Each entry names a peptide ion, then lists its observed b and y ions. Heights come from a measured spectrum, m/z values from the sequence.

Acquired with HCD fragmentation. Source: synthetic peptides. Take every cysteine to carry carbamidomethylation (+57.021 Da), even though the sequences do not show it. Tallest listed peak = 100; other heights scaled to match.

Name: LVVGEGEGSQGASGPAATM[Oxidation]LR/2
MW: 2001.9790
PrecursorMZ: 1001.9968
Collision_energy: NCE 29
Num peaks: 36
175.119 18 y1
213.160 53 b2
288.203 10 y2
312.228 9 b3
369.250 7 b4
435.238 14 y3
498.292 11 b5
536.286 38 y4
555.314 7 b6
607.323 30 y5
660.322 4 y14^2
678.360 5 y6
684.356 16 b7
741.378 10 b8
753.354 12 y16^2
775.413 45 y7
817.876 6 y17^2
828.410 12 b9
832.435 68 y8
846.386 31 y18^2
895.921 45 y19^2
919.467 87 y9
956.468 10 b10
990.504 32 y10
1013.490 5 b11
1047.525 100 y11
1084.527 10 b12
1171.559 6 b13
1175.584 33 y12
1228.580 5 b14
1262.616 18 y13
1319.637 60 y14
1448.680 14 y15
1505.701 36 y16
1634.744 4 y17
1691.765 20 y18

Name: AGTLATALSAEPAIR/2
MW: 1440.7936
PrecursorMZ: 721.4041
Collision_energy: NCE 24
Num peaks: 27
175.119 7 y1
230.114 12 b3
288.203 2 y2
343.198 14 b4
359.240 1 y3
414.235 23 b5
456.293 52 y4
514.790 1 y10^2
515.282 12 b6
550.309 11 y11^2
585.336 29 y5
586.320 23 b7
606.851 3 y12^2
656.373 46 y6
657.375 8 y13^2
699.404 19 b8
743.405 100 y7
786.436 8 b9
856.489 77 y8
857.473 17 b10
927.526 48 y9
986.515 8 b11
1028.573 67 y10
1099.611 31 y11
1154.605 1 b13
1212.695 2 y12
1267.689 1 b14

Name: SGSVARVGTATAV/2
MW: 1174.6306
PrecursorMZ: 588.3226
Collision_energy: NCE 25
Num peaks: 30
118.086 25 y1
145.061 7 b2
189.123 100 y2
232.093 19 b3
290.171 36 y3
331.161 16 b4
361.208 10 y4
402.198 14 b5
408.222 8 b9^2
443.741 24 b10^2
462.256 10 y5
472.780 4 y10^2
494.265 92 b11^2
516.296 7 y11^2
519.277 7 y6
529.783 59 b12^2
544.807 1 y12^2
558.299 27 b6
618.346 9 y7
657.368 30 b7
714.389 17 b8
774.447 16 y8
815.437 20 b9
845.484 38 y9
886.474 58 b10
944.552 10 y10
987.522 73 b11
1031.584 4 y11
1058.559 36 b12
1088.606 1 y12

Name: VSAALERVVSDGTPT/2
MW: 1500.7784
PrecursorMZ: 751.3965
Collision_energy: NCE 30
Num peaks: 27
120.066 1 y1
187.108 2 b2
217.118 100 y2
258.145 1 b3
318.166 2 y3
329.182 1 b4
413.743 1 b8^2
442.266 1 b5
564.306 1 b11^2
571.309 1 b6
577.246 1 y6
592.817 1 b12^2
643.341 1 b13^2
691.867 1 b14^2
727.410 2 b7
826.478 3 b8
925.547 11 b9
931.484 1 y9
1012.579 3 b10
1060.527 2 y10
1127.605 8 b11
1173.611 2 y11
1184.627 4 b12
1244.648 1 y12
1285.675 39 b13
1315.685 1 y13
1402.717 1 y14

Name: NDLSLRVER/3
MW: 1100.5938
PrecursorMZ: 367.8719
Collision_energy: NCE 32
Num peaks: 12
175.119 16 y1
230.077 3 b2
280.169 8 y4^2
304.162 3 y2
336.711 24 y5^2
343.161 1 b3
380.227 100 y6^2
403.230 9 y3
436.769 26 y7^2
494.283 13 y8^2
559.331 1 y4
759.447 1 y6

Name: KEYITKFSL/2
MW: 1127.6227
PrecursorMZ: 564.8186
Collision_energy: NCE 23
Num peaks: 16
132.102 12 y1
219.134 42 y2
258.145 16 b2
366.202 19 y3
421.208 14 b3
455.755 15 b7^2
494.297 16 y4
499.271 51 b8^2
534.292 31 b4
595.345 44 y5
635.340 22 b5
708.429 22 y6
763.435 35 b6
871.492 89 y7
910.503 29 b7
1000.535 100 y8

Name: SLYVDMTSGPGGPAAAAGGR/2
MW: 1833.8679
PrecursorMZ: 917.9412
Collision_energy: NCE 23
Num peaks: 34
175.119 4 y1
201.123 6 b2
232.140 7 y2
289.162 27 y3
360.199 23 y4
364.187 41 b3
431.236 26 y5
463.255 15 b4
502.273 16 y6
578.282 15 b5
629.304 3 y15^2
670.363 22 y8
686.817 5 y16^2
709.323 16 b6
727.385 19 y9
736.352 16 y17^2
784.406 4 y10
810.370 18 b7
817.883 29 y18^2
874.425 2 y19^2
881.459 100 y11
897.402 9 b8
938.480 85 y12
954.424 10 b9
1025.512 68 y13
1108.498 5 b11
1126.560 48 y14
1165.519 8 b12
1257.600 21 y15
1372.627 41 y16
1404.646 6 b15
1471.696 10 y17
1475.683 5 b16
1546.721 7 b17

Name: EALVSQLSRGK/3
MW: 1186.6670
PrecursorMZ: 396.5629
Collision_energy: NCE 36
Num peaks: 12
147.113 38 y1
201.087 13 b2
204.134 17 y2
280.679 3 y5^2
360.235 3 y3
388.225 22 y7^2
437.759 5 y8^2
447.267 62 y4
560.352 100 y5
688.410 22 y6
775.442 67 y7
874.510 21 y8

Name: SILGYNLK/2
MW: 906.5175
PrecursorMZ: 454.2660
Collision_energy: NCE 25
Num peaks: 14
147.113 1 y1
201.123 49 b2
260.197 2 y2
269.155 1 y4^2
314.207 3 b3
354.208 12 y6^2
371.229 1 b4
374.240 3 y3
410.750 1 y7^2
537.303 5 y4
594.325 41 y5
707.409 100 y6
761.419 1 b7
820.493 1 y7

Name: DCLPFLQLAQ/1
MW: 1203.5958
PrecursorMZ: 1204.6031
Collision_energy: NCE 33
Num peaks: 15
147.076 33 y1
218.114 36 y2
276.065 93 b2
331.198 18 y3
389.149 100 b3
459.256 29 y4
486.202 30 b4
572.340 10 y5
633.270 65 b5
746.354 58 b6
816.461 50 y7
874.413 35 b7
929.545 5 y8
987.497 21 b8
1058.534 4 b9

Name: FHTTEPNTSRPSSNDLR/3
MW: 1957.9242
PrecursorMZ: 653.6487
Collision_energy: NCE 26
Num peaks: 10
175.119 8 y1
285.135 54 b2
288.203 53 y2
386.182 12 b3
672.337 27 y12^2
787.382 24 y14^2
827.368 12 b7
836.372 19 b15^2
837.906 100 y15^2
892.914 5 b16^2